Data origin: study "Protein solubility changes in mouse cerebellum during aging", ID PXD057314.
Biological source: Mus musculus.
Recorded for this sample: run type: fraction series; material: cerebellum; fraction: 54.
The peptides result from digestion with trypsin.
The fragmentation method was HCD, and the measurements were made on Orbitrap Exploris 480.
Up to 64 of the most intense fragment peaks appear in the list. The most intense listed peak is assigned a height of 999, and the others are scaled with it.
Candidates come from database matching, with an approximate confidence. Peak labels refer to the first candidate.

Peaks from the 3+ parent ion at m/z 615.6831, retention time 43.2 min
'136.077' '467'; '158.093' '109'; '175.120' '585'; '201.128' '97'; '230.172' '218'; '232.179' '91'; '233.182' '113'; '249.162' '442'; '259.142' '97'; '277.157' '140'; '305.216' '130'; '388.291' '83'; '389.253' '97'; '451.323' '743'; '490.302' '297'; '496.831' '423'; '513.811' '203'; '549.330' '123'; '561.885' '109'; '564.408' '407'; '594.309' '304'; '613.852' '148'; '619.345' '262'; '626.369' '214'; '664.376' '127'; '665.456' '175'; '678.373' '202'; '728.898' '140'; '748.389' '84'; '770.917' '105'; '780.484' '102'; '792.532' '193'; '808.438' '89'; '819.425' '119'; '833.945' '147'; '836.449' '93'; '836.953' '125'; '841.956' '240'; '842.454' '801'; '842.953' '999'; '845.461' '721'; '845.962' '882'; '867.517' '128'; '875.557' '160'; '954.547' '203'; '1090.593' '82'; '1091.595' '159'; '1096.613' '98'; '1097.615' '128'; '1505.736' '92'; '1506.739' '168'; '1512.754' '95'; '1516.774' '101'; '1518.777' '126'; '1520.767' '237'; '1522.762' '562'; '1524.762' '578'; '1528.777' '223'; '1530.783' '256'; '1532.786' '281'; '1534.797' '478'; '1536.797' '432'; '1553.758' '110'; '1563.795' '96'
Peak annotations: 175.120 (y1), 389.253 (y3), 490.302 (y4), 619.345 (y5), 748.389 (y6), 819.425 (y7), 626.369 (y8^2+), 594.309 (b3), 513.811 (b4^2+), 549.330 (b5^2+), 613.852 (b6^2+), 678.373 (b7^2+), 728.898 (b8^2+), 158.093 (y1-NH3), 259.142 (y2-NH3), 305.216 (intact tag)
ID: (tmtpro)-SSDK(tmtpro)AEETLTR, very strong
Modifications: a TMTpro tag on the N-terminus and a TMTpro tag on K4 | Calculated mass: 1844.0137 Da | Share of listed intensity explained: 19% | Bonds covered: 7 of 10 | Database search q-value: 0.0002 | From protein: ATP-dependent RNA helicase DDX50 (Ddx50, Q99MJ9) | Measured neutral mass: 1844.027 Da